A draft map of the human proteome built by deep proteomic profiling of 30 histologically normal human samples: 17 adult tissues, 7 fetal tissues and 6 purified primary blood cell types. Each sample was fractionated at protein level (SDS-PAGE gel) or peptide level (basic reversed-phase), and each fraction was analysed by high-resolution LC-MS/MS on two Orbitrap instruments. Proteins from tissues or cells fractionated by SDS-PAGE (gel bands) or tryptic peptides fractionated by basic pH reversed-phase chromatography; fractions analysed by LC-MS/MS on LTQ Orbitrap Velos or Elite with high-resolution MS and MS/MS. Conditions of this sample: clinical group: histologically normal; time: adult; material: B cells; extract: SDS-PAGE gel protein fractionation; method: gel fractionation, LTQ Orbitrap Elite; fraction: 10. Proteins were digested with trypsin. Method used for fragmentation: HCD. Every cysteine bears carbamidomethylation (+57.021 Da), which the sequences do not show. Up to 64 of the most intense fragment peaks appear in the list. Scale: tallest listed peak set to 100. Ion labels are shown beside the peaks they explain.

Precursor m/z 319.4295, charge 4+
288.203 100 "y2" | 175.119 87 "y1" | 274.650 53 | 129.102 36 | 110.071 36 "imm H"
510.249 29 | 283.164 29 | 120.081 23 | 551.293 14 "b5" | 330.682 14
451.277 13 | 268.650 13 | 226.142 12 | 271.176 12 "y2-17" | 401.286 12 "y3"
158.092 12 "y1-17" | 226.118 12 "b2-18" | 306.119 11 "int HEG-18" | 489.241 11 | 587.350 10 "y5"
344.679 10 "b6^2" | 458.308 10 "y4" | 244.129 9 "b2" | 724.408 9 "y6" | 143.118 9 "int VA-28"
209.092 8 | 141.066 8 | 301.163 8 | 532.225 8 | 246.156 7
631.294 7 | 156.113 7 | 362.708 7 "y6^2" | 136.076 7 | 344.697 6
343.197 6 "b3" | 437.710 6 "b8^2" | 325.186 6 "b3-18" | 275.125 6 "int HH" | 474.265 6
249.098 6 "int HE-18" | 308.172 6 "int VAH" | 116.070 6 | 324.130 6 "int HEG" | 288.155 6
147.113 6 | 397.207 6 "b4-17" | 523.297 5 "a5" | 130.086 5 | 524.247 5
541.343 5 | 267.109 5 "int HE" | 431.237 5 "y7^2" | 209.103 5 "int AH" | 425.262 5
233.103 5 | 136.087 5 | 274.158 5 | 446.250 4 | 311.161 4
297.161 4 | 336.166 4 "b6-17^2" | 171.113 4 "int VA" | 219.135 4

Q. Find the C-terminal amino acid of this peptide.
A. It is arginine (R).

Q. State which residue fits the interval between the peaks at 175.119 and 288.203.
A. It works out to 113.084, which fits leucine or isoleucine (L/I) (residue mass 113.084).

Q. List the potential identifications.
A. DKVAHHEGLIR - confident, 98%

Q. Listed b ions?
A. b2, b3, b5, b6 and b8.